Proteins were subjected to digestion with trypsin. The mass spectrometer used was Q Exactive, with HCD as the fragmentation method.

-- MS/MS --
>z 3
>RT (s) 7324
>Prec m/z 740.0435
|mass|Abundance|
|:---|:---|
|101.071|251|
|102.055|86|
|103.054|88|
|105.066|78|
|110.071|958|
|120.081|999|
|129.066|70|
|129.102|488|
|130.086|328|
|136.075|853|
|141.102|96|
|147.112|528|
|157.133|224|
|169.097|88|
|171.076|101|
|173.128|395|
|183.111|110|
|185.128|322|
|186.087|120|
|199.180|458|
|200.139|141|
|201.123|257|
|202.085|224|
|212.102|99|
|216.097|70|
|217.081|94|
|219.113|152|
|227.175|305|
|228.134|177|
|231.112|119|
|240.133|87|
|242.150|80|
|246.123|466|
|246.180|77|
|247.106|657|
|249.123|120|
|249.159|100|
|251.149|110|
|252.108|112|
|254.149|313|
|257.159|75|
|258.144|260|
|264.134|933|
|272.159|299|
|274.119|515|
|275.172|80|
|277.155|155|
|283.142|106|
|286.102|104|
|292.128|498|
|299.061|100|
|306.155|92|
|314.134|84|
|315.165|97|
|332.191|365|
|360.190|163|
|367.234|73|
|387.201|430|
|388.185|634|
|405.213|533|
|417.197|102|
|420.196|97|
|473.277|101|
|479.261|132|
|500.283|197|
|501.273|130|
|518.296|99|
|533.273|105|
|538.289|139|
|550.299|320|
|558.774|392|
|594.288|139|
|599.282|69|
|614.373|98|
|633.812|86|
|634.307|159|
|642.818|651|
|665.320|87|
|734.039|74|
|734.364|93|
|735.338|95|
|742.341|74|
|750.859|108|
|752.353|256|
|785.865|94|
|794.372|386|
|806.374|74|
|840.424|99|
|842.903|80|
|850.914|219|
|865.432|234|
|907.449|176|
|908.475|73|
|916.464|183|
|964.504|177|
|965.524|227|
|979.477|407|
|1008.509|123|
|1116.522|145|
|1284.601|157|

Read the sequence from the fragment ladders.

The precursor at m/z 740.0435, charge 3+, has a neutral mass of 2217.109 Da.

Beginning at water plus a proton (19.018), read the y ions from the C-terminus:
y1 147.112: +128.094 = K
y2 275.172: +128.060 = Q
y3 332.191: +57.019 = G
y4 479.261: +147.070 = F
y5 550.299: +71.038 = A
y6 665.320: +115.021 = D
y7 752.353: +87.033 = S
y8 865.432: +113.079 = L/I
y9 979.477: +114.045 = N
y10 1116.522: +137.045 = H
From: last y ion; to: whole peptide (MH+); difference: 1101.59 = an unread stretch

With a proton (1.007) as the starting point, the b ladder from the N-terminus reads:
b2 292.128: +291.121 = a gap that may be Q + Y (this step gives no order)
b3 405.213: +113.085 = L/I
b4 518.296: +113.083 = L/I

From b 518.296, y 1116.522 and the neutral mass: 584.31 = an unread stretch

Putting the steps together: {291.121}LL{584.31}HNLSDAFGQK. This is not a full sequence. Each L may be isoleucine.

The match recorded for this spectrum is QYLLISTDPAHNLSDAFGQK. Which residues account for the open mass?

291.121: QY, 291.122 by calculation
584.31: ISTDPA, 584.281 by calculation
The peptide's calculated mass is 2217.107 Da.

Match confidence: firm, 99%
Ion assignments: 147.112 is y1 | 275.172 is y2 | 332.191 is y3 | 479.261 is y4 | 240.133 is y4^2+ | 550.299 is y5 | 665.320 is y6 | 752.353 is y7 | 865.432 is y8 | 979.477 is y9 | 1116.522 is y10 | 558.774 is y10^2+ | 594.288 is y11^2+ | 642.818 is y12^2+ | 750.859 is y14^2+ | 794.372 is y15^2+ | 850.914 is y16^2+ | 907.449 is y17^2+ | 292.128 is b2 | 405.213 is b3 | 518.296 is b4 | 129.102 is y1-H2O | 130.086 is y1-NH3 | 257.159 is y2-H2O | 258.144 is y2-NH3 | 315.165 is y3-NH3 | 533.273 is y5-NH3 | 735.338 is y7-NH3 | 633.812 is y12-H2O^2+ | 634.307 is y12-NH3^2+ | 742.341 is y14-NH3^2+ | 785.865 is y15-NH3^2+ | 274.119 is b2-H2O | 387.201 is b3-H2O | 388.185 is b3-NH3 | 500.283 is b4-H2O | 501.273 is b4-NH3 | 916.464 is b8-H2O | 101.071 is a1 | 264.134 is a2 | 734.039 is precursor-H2O^3+ | 734.364 is precursor-NH3^3+ | 141.102 is int PA-CO | 169.097 is int PA | 173.128 is int IS-CO | 183.111 is int IS-H2O | 186.087 is int GQ | 199.180 is int LL-CO | 200.139 is int NL-CO | 201.123 is int IS | 217.081 is int TD | 219.113 is int AF | 227.175 is int LL | 228.134 is int NL | 249.159 is int YL-CO | 252.108 is int HN | 277.155 is int YL | 306.155 is int PAH | 314.134 is int TDP | 417.197 is int ISTD | 420.196 is int PAHN | 110.071 is immonium H | 120.081 is immonium F | 136.075 is immonium Y